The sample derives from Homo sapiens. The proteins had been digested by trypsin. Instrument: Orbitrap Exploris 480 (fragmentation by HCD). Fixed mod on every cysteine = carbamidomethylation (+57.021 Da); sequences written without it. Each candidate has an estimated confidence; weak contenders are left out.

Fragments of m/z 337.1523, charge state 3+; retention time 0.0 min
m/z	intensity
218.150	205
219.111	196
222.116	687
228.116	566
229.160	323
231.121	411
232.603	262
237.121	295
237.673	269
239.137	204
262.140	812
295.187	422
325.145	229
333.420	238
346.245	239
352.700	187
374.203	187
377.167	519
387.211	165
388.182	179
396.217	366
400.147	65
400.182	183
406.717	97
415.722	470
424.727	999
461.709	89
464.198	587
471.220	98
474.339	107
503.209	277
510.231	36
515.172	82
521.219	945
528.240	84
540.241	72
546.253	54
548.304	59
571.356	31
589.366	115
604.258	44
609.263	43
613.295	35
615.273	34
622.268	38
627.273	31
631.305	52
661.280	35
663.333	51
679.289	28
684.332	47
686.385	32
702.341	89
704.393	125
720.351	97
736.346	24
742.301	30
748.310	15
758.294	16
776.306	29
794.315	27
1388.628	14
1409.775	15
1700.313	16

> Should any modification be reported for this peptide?
No.

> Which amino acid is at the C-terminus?
Lysine [K].

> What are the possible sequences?
* SKDGTGSDDK: secure

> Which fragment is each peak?
262.140 -> y2 | 377.167 -> y3 | 464.198 -> y4 | 232.603 -> y4^2+ | 521.219 -> y5 | 622.268 -> y6 | 679.289 -> y7 | 794.315 -> y8 | 461.709 -> y9^2+ | 388.182 -> b4 | 546.253 -> b6 | 748.310 -> b8 | 503.209 -> y5-H2O | 604.258 -> y6-H2O | 661.280 -> y7-H2O | 776.306 -> y8-H2O | 471.220 -> b5-H2O | 528.240 -> b6-H2O | 615.273 -> b7-H2O

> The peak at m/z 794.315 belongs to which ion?
The m/z 794.315 peak is y8, meaning the last 8 residues (DGTGSDDK), charge 1+.

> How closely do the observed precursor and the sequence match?
Expected m/z 337.1526; deviation -0.9 ppm.